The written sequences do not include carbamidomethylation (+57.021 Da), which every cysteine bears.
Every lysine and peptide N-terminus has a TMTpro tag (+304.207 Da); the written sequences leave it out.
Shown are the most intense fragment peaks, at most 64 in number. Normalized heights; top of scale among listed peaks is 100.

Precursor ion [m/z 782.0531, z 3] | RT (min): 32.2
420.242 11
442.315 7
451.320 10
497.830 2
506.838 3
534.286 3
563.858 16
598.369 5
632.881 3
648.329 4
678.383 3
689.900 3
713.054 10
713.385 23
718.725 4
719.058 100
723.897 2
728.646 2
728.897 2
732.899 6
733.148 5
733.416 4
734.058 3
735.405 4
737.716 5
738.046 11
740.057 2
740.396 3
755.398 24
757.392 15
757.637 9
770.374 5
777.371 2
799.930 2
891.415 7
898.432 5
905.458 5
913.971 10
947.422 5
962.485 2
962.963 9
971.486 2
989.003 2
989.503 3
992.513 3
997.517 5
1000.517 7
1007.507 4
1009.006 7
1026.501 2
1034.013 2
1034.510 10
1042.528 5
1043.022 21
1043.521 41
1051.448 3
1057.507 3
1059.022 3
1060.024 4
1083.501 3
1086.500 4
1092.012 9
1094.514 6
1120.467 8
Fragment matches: y1 +K = 451.320 | y2++ +K = 442.315 | y3++ +E = 506.838 | y4++ +N = 563.858 | y10++ = 962.963 | b1 +D = 420.242 | b2 +N = 534.286 | b3 +N = 648.329 | b4 +E = 777.371 | b5 +N = 891.415 | b6 +C = 1051.448 | b10++ = 947.422 | y3-H2O++ = 497.830 | y5-H3PO4++ = 598.369 | y6-H3PO4++ = 678.383 | y7-H3PO4++ = 735.405 | y8-H3PO4++ = 799.930 | y10-H3PO4++ = 913.971 | b7-H3PO4 = 1120.467 | b10-H3PO4++ = 898.432
Interpretation: DNNENCS[+79.9663]NEKK
Match confidence: high
Molecular formula: C74[13C]21H158N21[15N]6O36PS
Precursor error: +1.1 ppm
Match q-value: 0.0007
Neutral mass: 2343.137 Da

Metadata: Sample origin: Plasmodium falciparum 3D7. Experimental condition: strain: 3D7; material: schizonts; treatment: compound 2 for 2 h then washout for 15 min; extract: phosphopeptides (SMOAC TiO2 and Fe-NTA), high pH reversed-phase fraction; tmt mix: PKG-GFP control, pkg T695A and pkg T695E lines (rapamycin treated), 3 biological x 2 technical replicates; fraction: 4. The digestion used trypsin. Fragmentation was carried out by CID, with Orbitrap Eclipse as the instrument.